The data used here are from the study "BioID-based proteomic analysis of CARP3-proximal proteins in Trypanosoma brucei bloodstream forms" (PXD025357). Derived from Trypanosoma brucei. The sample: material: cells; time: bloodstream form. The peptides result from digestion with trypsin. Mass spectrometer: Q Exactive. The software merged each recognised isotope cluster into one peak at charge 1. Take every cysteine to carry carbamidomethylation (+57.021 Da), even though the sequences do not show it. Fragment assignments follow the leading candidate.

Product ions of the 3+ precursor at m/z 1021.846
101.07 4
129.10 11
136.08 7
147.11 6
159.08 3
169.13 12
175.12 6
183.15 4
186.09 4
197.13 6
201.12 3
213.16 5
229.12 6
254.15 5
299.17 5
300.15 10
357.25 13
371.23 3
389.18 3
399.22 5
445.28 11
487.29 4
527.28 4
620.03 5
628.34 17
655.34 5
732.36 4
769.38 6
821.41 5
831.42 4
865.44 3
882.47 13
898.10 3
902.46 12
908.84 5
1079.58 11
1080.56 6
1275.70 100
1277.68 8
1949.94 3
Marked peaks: 147.11 [y1], 445.28 [y4], 1079.58 [y10], 1275.70 [y12], 229.12 [b2], 300.15 [b3], 399.22 [b4], 527.28 [b5], 655.34 [b6], 769.38 [b7], 882.47 [b8], 129.10 [y1-H2O], 865.44 [b8-NH3], 201.12 [a2], 371.23 [a4], 159.08 [int. TG], 169.13 [int. VP-CO], 197.13 [int. VP], 213.16 [int. LV], 254.15 [int. GVP], 299.17 [int. AVQ], 101.07 [Q immonium], 136.08 [Y immonium]
Match: VEAVQQNLYDGGEGATGVPVGYSDLVAVQK
Posterior probability: 90%
Formula: C134H211N35O47
Calculated monoisotopic mass: 3062.5197 Da
Share of listed intensity explained: 70%
Bonds covered: 11 of 29
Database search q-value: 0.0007
Protein: non-specific serine/threonine protein kinase (10C8.160, Q587H5)
Protein's organism: Trypanosoma brucei
Measured neutral mass: 3062.516 Da
Residues whose order the peaks leave open: V1-E2, Y9-V18, P19-V20, G21-V26, A27-Q29